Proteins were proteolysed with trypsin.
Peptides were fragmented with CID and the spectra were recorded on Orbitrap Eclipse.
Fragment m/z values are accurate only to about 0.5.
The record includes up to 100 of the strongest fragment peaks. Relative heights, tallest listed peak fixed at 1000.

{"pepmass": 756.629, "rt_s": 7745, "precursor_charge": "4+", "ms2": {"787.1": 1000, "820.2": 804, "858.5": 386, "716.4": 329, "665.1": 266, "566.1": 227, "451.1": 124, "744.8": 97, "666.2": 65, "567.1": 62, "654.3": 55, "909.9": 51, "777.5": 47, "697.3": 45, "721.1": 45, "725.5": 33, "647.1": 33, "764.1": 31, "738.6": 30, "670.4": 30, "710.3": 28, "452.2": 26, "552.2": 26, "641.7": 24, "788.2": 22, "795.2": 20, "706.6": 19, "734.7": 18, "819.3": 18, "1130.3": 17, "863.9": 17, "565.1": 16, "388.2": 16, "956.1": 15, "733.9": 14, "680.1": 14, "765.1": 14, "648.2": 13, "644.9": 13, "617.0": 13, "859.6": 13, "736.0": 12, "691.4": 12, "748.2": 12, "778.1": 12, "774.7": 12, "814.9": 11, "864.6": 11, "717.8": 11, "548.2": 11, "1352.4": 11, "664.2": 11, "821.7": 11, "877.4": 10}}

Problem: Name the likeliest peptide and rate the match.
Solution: (tmtpro)-DNDDATHSHQFM(ox)QIEGLVVDK(tmtpro)
ID confidence: firm, 98%
Other contenders: none

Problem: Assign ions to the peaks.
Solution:
  787.1 b11 2+ or b18 3+
  820.2 b19 3+
  858.5 b20 3+
  716.4 b16 3+
  665.1 y3
  566.1 y2
  451.1 y1
  666.2 y3 13C
  567.1 y2 13C
  647.1 y3-H2O
  764.1 b4
  452.2 y1 13C
  765.1 b4 13C
  648.2 y3-H2O 13C